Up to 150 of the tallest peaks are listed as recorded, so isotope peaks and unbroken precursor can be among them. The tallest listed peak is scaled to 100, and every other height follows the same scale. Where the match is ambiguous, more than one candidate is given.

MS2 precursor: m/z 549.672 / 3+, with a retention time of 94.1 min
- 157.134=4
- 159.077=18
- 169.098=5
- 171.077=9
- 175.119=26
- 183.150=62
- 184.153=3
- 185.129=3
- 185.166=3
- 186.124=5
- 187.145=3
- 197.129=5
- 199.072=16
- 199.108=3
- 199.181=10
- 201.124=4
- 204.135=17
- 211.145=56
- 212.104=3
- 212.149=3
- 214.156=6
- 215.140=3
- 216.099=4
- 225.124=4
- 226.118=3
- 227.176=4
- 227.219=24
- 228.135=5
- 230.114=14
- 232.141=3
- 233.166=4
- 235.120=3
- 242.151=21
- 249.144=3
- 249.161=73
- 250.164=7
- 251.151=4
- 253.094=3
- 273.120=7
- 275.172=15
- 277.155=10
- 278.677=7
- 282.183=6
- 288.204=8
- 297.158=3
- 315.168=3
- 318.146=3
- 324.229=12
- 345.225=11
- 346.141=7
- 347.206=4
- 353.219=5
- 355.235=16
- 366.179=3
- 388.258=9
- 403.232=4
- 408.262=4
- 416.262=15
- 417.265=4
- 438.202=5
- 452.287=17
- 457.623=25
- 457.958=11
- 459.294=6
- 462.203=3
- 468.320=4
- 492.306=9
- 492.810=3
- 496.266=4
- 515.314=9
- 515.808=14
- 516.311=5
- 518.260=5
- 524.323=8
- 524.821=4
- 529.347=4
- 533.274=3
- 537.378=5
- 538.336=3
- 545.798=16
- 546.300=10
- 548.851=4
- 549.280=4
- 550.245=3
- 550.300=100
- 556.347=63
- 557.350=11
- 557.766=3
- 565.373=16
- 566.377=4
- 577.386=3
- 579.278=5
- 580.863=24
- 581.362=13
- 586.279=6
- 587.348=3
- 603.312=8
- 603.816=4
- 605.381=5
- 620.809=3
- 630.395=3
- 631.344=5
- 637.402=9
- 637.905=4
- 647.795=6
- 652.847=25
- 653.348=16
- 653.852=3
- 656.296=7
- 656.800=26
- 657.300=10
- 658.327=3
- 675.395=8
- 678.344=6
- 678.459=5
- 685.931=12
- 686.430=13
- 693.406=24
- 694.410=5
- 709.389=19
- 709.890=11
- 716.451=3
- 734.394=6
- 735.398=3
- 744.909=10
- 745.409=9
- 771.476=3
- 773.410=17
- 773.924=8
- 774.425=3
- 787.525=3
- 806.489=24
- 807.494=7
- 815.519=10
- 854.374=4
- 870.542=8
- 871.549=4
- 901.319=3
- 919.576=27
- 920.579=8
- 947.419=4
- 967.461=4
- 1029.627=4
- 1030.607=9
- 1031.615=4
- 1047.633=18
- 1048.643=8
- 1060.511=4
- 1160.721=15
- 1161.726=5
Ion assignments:
y2-H2O: 186.124
y2: 204.135
int LAG: 242.151
a2: 249.161
a2+i: 250.164
y3: 275.172
b2: 277.155
y6²⁺: 278.677
int PAL: 282.183
int PLI: 324.229
y7²⁺: 347.206
int PALA: 353.219
int LIQ: 355.235
y4: 388.258
int PLIQ: 452.287
y13³⁺: 457.623
y13³⁺+i: 457.958
y5: 459.294
int LIQI: 468.320
y10-NH3²⁺: 515.808
y10-NH3²⁺+i: 516.311
y10²⁺: 524.323
y10²⁺+i: 524.821
y6: 556.347
y6+i: 557.350
int PLIQI: 565.373
int PLIQI+i: 566.377
y11²⁺: 580.863
y11²⁺+i: 581.362
y12²⁺: 637.402
y12²⁺+i: 637.905
int PLIQIL: 678.459
y13²⁺: 685.931
y13²⁺+i: 686.430
y7: 693.406
y7+i: 694.410
y8: 806.489
y8+i: 807.494
y9: 919.576
y9+i: 920.579
y10-NH3: 1030.607
y10-NH3+i: 1031.615
y10: 1047.633
y10+i: 1048.643
y11: 1160.721
y11+i: 1161.726
Best match: LYPLIQILHPALAGK
Certainty: 99%
Not ruled out: none found
Molecular formula: C80H131N19O18 | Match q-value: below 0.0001 | Protein: Polyadenylate-binding protein 1-like isoform X1 (pabpc1l, A0AC58G6B4) | Location: 561-575 | Observed mass: 1645.994 Da | Order not shown by the fragments: L1-Y2, G14-K15

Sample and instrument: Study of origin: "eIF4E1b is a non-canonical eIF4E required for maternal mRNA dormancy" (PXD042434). Organism of origin: Danio rerio. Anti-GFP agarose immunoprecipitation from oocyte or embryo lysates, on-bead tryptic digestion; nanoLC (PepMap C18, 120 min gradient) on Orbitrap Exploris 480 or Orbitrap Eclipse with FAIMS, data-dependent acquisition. The digestion used trypsin. Spectra were acquired by HCD fragmentation.